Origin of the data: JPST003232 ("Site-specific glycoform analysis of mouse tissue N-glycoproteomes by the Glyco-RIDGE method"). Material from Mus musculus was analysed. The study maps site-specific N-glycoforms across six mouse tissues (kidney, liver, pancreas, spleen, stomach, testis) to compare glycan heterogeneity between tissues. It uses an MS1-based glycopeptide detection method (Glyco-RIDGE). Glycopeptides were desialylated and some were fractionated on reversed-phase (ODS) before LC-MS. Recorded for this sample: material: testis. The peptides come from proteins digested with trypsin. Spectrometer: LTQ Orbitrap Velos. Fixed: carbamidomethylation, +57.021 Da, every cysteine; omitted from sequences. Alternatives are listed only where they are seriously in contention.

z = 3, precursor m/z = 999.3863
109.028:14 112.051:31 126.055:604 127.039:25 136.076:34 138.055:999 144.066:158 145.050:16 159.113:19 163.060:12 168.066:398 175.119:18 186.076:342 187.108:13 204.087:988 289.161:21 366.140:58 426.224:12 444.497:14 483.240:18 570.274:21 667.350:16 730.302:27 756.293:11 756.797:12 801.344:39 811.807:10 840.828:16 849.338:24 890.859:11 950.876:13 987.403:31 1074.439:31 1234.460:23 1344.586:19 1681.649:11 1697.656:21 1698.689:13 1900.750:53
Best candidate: SVYN(HexNAc4Hex3)CSGEACSGHNR
ID confidence: 90%
Formula: C115H182N28O61S2; Precursor error: -2.4 ppm; Bonds covered: 11 of 14; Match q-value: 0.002; Protein: Alpha-N-acetylglucosaminidase (Naglu, O88325); Taxon: Mus musculus; Observed mass: 2995.137 Da; Stretches of unproven order: S1-V2, Y3-N4, G7-E8
Fragment annotation: 138.06 [ox HexNAc fragment] | 204.09 [ox HexNAc] | 168.07 [ox HexNAc-2H2O] | 186.08 [ox HexNAc-H2O] | 144.07 [ox HexNAc fragment] | 366.14 [ox HexHexNAc] | 1900.75 [Y1] | 801.34 [y7] | 136.08 [imm(Y)] | 987.40 [y9] | 1074.44 [y10] | 730.30 [y6] | 849.34 [Y0^2] | 1234.46 [y11] | 289.16 [y2] | 1697.66 [Y0] | 570.27 [y5] | 159.11 [a2] | 483.24 [y4] | 175.12 [y1] | 950.88 [Y1^2] | 187.11 [b2] | 426.22 [y3] | 756.80 [y13^2 13C] | 756.29 [y13^2]